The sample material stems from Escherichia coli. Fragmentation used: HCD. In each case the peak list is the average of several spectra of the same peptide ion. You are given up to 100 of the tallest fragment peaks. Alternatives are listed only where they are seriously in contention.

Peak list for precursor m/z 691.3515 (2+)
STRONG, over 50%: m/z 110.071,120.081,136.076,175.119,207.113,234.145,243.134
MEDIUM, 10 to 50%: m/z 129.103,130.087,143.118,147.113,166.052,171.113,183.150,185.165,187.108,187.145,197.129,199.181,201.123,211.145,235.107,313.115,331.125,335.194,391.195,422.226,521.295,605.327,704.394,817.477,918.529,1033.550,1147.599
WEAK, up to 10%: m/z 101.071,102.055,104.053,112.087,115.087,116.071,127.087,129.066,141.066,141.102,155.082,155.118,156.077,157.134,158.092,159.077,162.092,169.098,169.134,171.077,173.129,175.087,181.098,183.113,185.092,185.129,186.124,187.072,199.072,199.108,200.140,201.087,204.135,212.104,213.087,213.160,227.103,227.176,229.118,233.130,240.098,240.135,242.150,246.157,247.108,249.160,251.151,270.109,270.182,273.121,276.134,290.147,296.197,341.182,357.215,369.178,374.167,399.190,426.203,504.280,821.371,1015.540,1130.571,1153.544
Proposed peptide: SFNN[Deamidated]TIVTITDR, 0.98
PTMs: deamidation on N4
Calculated mass: 1380.6885 Da
Share of listed intensity explained: 37%
Residues the ladder does not order: S1-F2
What each peak is:
207.113	a2
175.119	y1
120.081	F immonium
704.394	y6
1033.550	y9
605.327	y5
817.477	y7
1147.599	y10
918.529	y8
235.107	b2
391.195	y3
313.115	int NN[Deamidated]T-18
331.125	int NN[Deamidated]T
158.092	y1-17
504.280	y4
374.167	y3-17
112.087	R-17 immonium
1130.571	y10-17
273.121	y2-17
1015.540	y9-18
290.147	y2